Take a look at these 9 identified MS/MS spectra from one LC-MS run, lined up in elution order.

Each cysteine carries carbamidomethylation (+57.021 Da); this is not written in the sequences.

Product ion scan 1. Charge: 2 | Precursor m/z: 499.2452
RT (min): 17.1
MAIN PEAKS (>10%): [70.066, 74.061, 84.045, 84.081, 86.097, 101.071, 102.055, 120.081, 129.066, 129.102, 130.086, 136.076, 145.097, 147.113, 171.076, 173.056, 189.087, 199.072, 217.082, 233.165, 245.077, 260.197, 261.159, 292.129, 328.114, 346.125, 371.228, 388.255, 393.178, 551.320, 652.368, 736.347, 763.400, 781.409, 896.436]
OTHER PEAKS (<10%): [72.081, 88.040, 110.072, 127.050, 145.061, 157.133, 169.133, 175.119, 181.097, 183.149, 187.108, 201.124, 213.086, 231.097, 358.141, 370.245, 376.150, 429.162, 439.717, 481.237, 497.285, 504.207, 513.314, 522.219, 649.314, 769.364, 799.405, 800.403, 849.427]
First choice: TDETYQLK
Confidence in the match: 99%
Competing matches: nothing close
Fragment matches: {"a1": 74.06, "imm E-H2O": 84.05, "imm K-NH3": 84.08, "imm L/I": 86.10, "imm D": 88.04, "imm Q": 101.07, "imm E": 102.06, "y1-H2O": 129.10, "y1-NH3": 130.09, "imm Y": 136.08, "y1": 147.11, "a2": 189.09, "b2-H2O": 199.07, "int(ET-H2O)": 213.09, "b2": 217.08, "int(ET)": 231.10, "int(DE)": 245.08, "y2": 260.20, "int(YQ)": 292.13, "b3-H2O": 328.11, "b3": 346.13, "y3-H2O": 370.25, "y3-NH3": 371.23, "y3": 388.26, "int(TYQ)": 393.18, "b4-H2O": 429.16, "y7-H2O²⁺": 439.72, "int(ETYQ)": 522.22, "y4": 551.32, "y5": 652.37, "y6-H2O": 763.40, "y6": 781.41, "y7": 896.44}

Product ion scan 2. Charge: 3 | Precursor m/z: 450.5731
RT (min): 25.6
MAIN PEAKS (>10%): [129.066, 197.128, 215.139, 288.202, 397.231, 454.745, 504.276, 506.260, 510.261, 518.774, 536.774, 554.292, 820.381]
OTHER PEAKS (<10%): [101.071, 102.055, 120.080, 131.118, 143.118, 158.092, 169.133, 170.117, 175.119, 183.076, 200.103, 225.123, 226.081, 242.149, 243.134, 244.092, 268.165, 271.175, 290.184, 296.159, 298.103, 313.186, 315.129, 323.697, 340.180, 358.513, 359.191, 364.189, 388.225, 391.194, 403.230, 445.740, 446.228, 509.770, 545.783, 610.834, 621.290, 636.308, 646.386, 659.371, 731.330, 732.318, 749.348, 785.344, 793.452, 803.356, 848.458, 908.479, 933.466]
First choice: EIAQDFKTELR
Confidence in the match: 95%
Competing matches: nothing close
Fragment matches: {"imm Q": 101.07, "a1": 102.06, "imm F": 120.08, "y1-NH3": 158.09, "y1": 175.12, "int(AQ)": 200.10, "a2": 215.14, "b2-H2O": 225.12, "b2": 243.13, "int(QD)": 244.09, "y2-NH3": 271.18, "y2": 288.20, "b3-H2O": 296.16, "int(IAQ)": 313.19, "int(AQD)": 315.13, "y5²⁺": 323.70, "int(KTE)": 359.19, "y6-H2O²⁺": 388.23, "int(DFK)": 391.19, "y6²⁺": 397.23, "y7-H2O²⁺": 445.74, "y7-NH3²⁺": 446.23, "y7²⁺": 454.75, "int(FKTE)": 506.26, "y8-H2O²⁺": 509.77, "y8-NH3²⁺": 510.26, "y8²⁺": 518.77, "y9-NH3²⁺": 545.78, "y9²⁺": 554.29, "y10²⁺": 610.83, "y5": 646.39, "y6": 793.45, "y7": 908.48, "b8": 933.47}

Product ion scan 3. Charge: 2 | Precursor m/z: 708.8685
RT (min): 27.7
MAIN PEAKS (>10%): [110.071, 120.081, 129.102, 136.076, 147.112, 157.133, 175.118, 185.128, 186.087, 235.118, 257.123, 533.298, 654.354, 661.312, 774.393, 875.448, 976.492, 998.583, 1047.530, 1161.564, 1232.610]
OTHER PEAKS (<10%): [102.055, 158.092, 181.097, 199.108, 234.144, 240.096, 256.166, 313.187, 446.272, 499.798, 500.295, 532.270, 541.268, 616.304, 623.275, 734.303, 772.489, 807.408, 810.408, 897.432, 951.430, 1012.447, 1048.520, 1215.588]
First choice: AIANATTLEEVER
Confidence in the match: 99%
Competing matches: nothing close
Fragment matches: {"imm E": 102.06, "a2": 157.13, "y1-NH3": 158.09, "y1": 175.12, "b2": 185.13, "int(AN)": 186.09, "b3": 256.17, "int(ANA)": 257.12, "y4": 532.27, "y5": 661.31, "y6": 774.39, "y7": 875.45, "y8": 976.49, "y9": 1047.53, "y10": 1161.56, "y11-NH3": 1215.59, "y11": 1232.61}

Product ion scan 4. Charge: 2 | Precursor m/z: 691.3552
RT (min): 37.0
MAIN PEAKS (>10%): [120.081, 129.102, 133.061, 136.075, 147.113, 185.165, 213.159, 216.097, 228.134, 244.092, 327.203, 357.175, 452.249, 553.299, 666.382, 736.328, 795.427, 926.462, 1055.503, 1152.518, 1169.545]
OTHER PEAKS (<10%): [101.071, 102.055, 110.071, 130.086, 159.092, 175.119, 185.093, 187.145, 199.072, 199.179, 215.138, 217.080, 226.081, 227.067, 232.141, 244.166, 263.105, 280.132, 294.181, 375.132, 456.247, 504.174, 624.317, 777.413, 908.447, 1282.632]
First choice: VLNEMELTGTFK
Confidence in the match: 99%
Competing matches: nothing close
Fragment matches: {"imm E": 102.06, "imm F": 120.08, "y1-H2O": 129.10, "y1-NH3": 130.09, "y1": 147.11, "a2": 185.17, "int(LT-CO)": 187.15, "b2": 213.16, "int(LT)": 215.14, "int(NE-CO)": 216.10, "int(NE-H2O)": 226.08, "int(LN)": 228.13, "int(NE)": 244.09, "y2": 294.18, "b3": 327.20, "int(LNE)": 357.18, "int(NEM)": 375.13, "y4": 452.25, "b4": 456.25, "int(NEME)": 504.17, "y5": 553.30, "y6": 666.38, "y7-H2O": 777.41, "y7": 795.43, "y8-H2O": 908.45, "y8": 926.46, "y9": 1055.50, "y10-NH3": 1152.52, "y10": 1169.55, "y11": 1282.63}

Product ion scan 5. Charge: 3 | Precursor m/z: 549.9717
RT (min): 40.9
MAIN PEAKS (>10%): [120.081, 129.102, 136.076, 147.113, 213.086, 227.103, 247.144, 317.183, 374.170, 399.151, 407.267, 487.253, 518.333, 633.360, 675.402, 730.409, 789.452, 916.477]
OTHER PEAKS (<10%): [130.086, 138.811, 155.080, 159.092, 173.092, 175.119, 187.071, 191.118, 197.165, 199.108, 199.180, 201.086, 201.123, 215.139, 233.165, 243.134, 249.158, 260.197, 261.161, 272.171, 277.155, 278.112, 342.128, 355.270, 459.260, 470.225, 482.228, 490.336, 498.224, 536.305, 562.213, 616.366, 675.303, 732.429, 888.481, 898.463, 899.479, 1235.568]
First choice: KILYPDEGVPEFLK
Confidence in the match: 99%
Competing matches: nothing close
Fragment matches: {"imm F": 120.08, "y1-H2O": 129.10, "y1-NH3": 130.09, "imm Y": 136.08, "y1": 147.11, "int(EG)": 187.07, "int(PE-CO)": 199.11, "int(PD)": 213.09, "int(PE)": 227.10, "int(FL-CO)": 233.17, "int(LY-CO)": 249.16, "y2": 260.20, "int(FL)": 261.16, "int(LY)": 277.16, "y5²⁺": 317.18, "int(PDE)": 342.13, "b3": 355.27, "int(PEF)": 374.17, "int(PDEG)": 399.15, "y3": 407.27, "int(PEFL)": 487.25, "a4": 490.34, "b4": 518.33, "y4": 536.31, "y5": 633.36, "b6": 730.41, "y6": 732.43, "y7": 789.45, "a8": 888.48, "b8-H2O": 898.46, "b8": 916.48}

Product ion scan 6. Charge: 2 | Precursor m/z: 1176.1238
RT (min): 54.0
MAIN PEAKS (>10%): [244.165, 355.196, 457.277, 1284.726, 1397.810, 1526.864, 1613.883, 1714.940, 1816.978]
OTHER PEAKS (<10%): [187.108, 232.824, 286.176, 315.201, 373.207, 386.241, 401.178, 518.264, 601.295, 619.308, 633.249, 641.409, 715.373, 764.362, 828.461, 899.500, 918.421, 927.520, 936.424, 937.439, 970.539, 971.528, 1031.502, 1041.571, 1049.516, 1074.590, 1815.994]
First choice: SVVSYTTSELPLFSQAAIAAAPK
Confidence in the match: 99%
Competing matches: nothing close
Fragment matches: {"b2": 187.11, "y2": 244.17, "b3": 286.18, "y3": 315.20, "b4-H2O": 355.20, "b4": 373.21, "y4": 386.24, "y5": 457.28, "b5-H2O": 518.26, "b6-H2O": 619.31, "y18-H2O²⁺": 899.50, "y10": 927.52, "b9-H2O": 936.42, "b10-H2O": 1049.52, "y11": 1074.59, "y13": 1284.73, "y14": 1397.81, "y15": 1526.86, "y16": 1613.88, "y17": 1714.94, "y18": 1815.99}

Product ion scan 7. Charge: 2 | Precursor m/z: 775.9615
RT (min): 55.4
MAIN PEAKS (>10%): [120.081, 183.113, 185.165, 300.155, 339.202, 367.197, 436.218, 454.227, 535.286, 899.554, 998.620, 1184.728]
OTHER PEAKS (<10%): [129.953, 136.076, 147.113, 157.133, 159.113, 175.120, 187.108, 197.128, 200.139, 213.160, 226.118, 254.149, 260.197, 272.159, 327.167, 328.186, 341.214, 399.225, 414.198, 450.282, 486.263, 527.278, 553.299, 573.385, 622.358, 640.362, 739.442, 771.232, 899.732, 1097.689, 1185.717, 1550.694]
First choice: (pyro)-QAAISVVPSAASLIIK
Confidence in the match: 90%
Competing matches: nothing close
Fragment matches: {"y1": 147.11, "int(SV-CO)": 159.11, "int(SV)": 187.11, "int(VP)": 197.13, "a3": 226.12, "int(AIS-H2O)": 254.15, "y2": 260.20, "int(AIS)": 272.16, "int(PSAA)": 327.17, "a4": 339.20, "b4": 367.20, "int(PSAAS)": 414.20, "b5-H2O": 436.22, "y9²⁺": 450.28, "b5": 454.23, "b6-H2O": 535.29, "b6": 553.30, "y9": 899.55, "y10": 998.62, "y11": 1097.69, "y12": 1184.73}

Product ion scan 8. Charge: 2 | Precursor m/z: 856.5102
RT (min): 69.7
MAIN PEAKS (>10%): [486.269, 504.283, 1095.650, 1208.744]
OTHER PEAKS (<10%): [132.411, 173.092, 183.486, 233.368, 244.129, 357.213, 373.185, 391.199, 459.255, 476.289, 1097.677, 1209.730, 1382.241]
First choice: TAAFLIPILNQILER
Confidence in the match: 90%
Competing matches: nothing close
Fragment matches: {"b2": 173.09, "b3": 244.13, "b4-H2O": 373.19, "b4": 391.20, "a5": 476.29, "b5-H2O": 486.27, "b5": 504.28, "y9": 1095.65, "y10": 1208.74}

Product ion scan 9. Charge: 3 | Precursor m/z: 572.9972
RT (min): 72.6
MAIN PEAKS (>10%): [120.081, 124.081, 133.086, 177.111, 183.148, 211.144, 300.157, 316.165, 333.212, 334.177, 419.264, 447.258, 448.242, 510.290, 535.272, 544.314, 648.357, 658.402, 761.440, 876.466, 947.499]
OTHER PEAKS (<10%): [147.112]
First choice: FSVIPILADILSDSVK
Confidence in the match: 99%
Competing matches: nothing close
Fragment matches: {"imm F": 120.08, "y1": 147.11, "int(IP-CO)": 183.15, "int(IP)": 211.14, "int(LAD)": 300.16, "b3-H2O": 316.17, "y3": 333.21, "b3": 334.18, "a4": 419.26, "b4": 447.26, "y4": 448.24, "int(PILAD)": 510.29, "y5": 535.27, "b5": 544.31, "y6": 648.36, "y7": 761.44, "y8": 876.47, "y9": 947.50}

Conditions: Experimental condition: material: salivary glands (mature females); extract: soluble protein, trypsin digest. Peptides were produced with trypsin as the protease. The data come from Q Exactive Plus.